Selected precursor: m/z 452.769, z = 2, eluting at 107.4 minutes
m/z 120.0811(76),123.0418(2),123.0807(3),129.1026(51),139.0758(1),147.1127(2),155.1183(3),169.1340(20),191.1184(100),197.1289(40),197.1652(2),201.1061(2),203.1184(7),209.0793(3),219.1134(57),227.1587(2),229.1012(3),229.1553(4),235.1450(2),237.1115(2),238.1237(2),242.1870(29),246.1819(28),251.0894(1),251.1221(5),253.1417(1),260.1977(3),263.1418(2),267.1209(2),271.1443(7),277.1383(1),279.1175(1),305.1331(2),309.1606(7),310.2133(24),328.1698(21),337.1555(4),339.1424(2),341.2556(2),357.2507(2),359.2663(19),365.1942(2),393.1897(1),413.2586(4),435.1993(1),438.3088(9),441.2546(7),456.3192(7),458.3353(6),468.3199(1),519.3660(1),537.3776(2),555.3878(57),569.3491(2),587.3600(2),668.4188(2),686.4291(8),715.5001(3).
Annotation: 246.1819 (y2) | 359.2663 (y3) | 458.3353 (y4) | 555.3878 (y5) | 686.4291 (y6) | 219.1134 (b2) | 229.1553 (y2-NH3) | 341.2556 (y3-H2O) | 191.1184 (a2) | 169.1340 (int(PV-CO)) | 197.1289 (int(PV)) | 201.1061 (int(MP-CO)) | 229.1012 (int(MP)) | 242.1870 (int(LK)) | 251.1221 (int(FM-CO)) | 279.1175 (int(FM)) | 310.2133 (int(PVL)) | 328.1698 (int(MPV)) | 438.3088 (int(PVLK)) | 441.2546 (int(MPVL)) | 120.0811 (F immonium)
Candidate: AFMPVLKV 99%
Formula: C44H73N9O9S; Explained intensity: 78%; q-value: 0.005; From protein: Protein transport protein Sec31A (SEC31A, O94979); Position in protein: 1203-1210; Order taken from the database: A1-F2, K7-V8

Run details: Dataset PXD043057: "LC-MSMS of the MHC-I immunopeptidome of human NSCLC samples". The origin of the sample is Homo sapiens. Recorded for this sample: material: lung tumor tissue; clinical group: non-small cell lung carcinoma; extract: MHC class I immunoprecipitation (W6/32), eluted peptides. Undigested sample; no protease applied. Instrument | orbitrap.